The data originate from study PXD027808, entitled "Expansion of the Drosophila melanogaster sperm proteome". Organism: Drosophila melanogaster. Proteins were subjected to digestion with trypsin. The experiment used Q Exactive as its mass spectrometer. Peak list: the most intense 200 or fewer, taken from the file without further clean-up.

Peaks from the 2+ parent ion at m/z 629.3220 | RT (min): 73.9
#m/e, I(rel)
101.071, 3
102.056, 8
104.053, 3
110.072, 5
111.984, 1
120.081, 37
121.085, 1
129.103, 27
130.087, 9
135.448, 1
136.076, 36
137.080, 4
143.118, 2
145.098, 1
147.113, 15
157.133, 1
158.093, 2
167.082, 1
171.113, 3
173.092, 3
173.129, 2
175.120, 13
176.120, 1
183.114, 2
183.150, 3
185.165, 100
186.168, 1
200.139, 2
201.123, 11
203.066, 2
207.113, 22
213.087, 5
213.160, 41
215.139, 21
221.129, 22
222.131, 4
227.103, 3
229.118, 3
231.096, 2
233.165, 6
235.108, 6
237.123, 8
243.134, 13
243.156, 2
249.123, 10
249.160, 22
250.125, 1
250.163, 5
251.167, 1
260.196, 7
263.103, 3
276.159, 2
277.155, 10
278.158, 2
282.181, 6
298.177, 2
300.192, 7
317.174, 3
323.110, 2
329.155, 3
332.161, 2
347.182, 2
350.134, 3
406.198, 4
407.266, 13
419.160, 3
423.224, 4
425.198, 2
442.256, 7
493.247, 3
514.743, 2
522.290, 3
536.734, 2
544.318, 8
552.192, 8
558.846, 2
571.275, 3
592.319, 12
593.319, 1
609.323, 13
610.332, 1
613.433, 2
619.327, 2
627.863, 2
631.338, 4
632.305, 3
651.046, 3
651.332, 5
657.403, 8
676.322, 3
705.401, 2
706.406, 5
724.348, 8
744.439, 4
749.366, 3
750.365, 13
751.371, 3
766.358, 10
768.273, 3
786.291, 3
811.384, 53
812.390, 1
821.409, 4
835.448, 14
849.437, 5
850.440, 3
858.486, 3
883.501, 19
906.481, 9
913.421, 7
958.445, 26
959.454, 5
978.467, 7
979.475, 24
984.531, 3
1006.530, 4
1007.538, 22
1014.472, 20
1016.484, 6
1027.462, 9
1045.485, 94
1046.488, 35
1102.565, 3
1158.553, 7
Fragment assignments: {"185.165": "a2", "1045.485": "y9", "811.384": "y7", "213.160": "b2", "120.081": "imm. F", "1046.488": "y9 M+1", "129.103": "y1-H2O", "958.445": "y8", "207.113": "SF-CO internal", "147.113": "y1", "407.266": "y3", "609.323": "y5", "201.123": "LS internal", "1027.462": "y9-H2O", "130.087": "y1-NH3", "724.348": "y6", "1158.553": "y10", "300.192": "b3", "260.196": "y2", "282.181": "b3-H2O", "235.108": "SF internal", "959.454": "y8 M+1", "406.198": "y7++", "522.290": "y4", "350.134": "FSD internal", "263.103": "DF internal", "571.275": "y10-NH3++", "173.129": "LS-CO internal", "203.066": "SD internal", "183.114": "LS-H2O internal", "121.085": "imm. F M+1", "186.168": "a2 M+1", "812.390": "y7 M+1", "610.332": "y5 M+1"}
Rank 1: VLSFSDSDFLK, probability 99%
Molecular formula: C58H88N12O19; Calculated mass: 1256.6289 Da; Precursor mass error: +0.5 ppm; Bonds covered: 10 of 10; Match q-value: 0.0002; Measured neutral mass: 1256.629 Da